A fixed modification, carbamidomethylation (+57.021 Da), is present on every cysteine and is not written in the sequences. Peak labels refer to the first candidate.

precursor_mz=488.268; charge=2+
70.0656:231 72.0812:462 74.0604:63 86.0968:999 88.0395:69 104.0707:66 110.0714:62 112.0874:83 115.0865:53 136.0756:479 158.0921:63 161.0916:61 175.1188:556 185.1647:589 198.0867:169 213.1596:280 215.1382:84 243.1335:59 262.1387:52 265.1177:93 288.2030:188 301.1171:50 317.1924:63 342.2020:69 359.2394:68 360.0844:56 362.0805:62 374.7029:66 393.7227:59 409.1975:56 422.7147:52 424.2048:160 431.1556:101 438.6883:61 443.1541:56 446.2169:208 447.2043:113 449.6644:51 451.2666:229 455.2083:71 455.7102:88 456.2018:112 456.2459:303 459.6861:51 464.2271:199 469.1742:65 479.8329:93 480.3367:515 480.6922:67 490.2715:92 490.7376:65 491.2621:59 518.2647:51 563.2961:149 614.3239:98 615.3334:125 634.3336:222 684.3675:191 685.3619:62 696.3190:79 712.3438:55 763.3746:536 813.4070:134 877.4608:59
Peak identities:
- y1, 175.1188
- y4, 464.2271
- y5, 563.2961
- y6, 634.3336
- y7, 763.3746
- b2, 213.1596
- b3, 342.2020
- y1-NH3, 158.0921
- y4-H2O, 446.2169
- y4-NH3, 447.2043
- a2, 185.1647
- internal LE-CO, 215.1382
- internal LE, 243.1335
- imm. V, 72.0812
- imm. T, 74.0604
- imm. L/I, 86.0968
- imm. R-NH3, 112.0874
Proposed sequence: VLEAVGMTR
Posterior probability: 99%
Mods: none | Elemental formula: C41H74N12O13S | Explained intensity: 48% | Backbone bonds with an ion: 5 of 8 | From protein: Carboxyaminopropylagmatine dehydrogenase (slr0049, Q55131) | Residues: 259-267 | Measured neutral mass: 974.521 Da

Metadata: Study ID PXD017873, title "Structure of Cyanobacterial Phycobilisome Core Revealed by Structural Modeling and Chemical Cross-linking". Taxon: Synechocystis sp. PCC 6803 substr. GT-S. Recorded for this sample: treatment: BS3 chemical cross-linking. Cleaved with trypsin. Measurements were performed with Q Exactive HF as the instrument.